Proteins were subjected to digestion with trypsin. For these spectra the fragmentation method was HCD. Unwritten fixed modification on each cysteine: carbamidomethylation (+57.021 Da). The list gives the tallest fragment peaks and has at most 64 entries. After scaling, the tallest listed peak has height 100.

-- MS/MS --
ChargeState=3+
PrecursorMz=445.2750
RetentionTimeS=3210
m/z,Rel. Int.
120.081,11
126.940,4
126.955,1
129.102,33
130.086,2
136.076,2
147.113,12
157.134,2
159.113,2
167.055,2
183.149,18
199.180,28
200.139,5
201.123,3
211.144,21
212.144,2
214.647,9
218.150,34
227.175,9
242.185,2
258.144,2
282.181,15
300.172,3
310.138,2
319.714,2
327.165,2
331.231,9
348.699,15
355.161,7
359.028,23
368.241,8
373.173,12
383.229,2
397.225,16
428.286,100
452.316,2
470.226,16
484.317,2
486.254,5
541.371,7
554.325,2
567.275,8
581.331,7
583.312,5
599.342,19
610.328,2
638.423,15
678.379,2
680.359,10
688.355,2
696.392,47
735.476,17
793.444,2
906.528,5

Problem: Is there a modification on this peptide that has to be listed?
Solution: Modifications to report: none.

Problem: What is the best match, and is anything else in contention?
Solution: LIKEDPPIPLAK (confidence 0.99)

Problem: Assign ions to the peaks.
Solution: y4 = 428.286, b6 = 696.392, y2 = 218.150, y1-H2O = 129.102, a2 = 199.180, internal PI = 211.144, b5 = 599.342, internal PI-CO = 183.149, y7 = 735.476, internal KEDP = 470.226, b7++ = 397.225, b6++ = 348.699, internal PLA = 282.181, y6 = 638.423, internal KED = 373.173, y1 = 147.113, y4++ = 214.647, y3 = 331.231, b2 = 227.175, y7++ = 368.241, b5-H2O = 581.331, y5 = 541.371, internal KED-H2O = 355.161, internal IKED = 486.254, y2-H2O = 200.139, b8 = 906.528, b5++ = 300.172, y2-NH3 = 201.123, y1-NH3 = 130.086, internal IK = 242.185, y10++ = 554.325, y6++ = 319.714, b4 = 484.317, b6-H2O = 678.379, b7 = 793.444, internal KE = 258.144, internal DPP = 310.138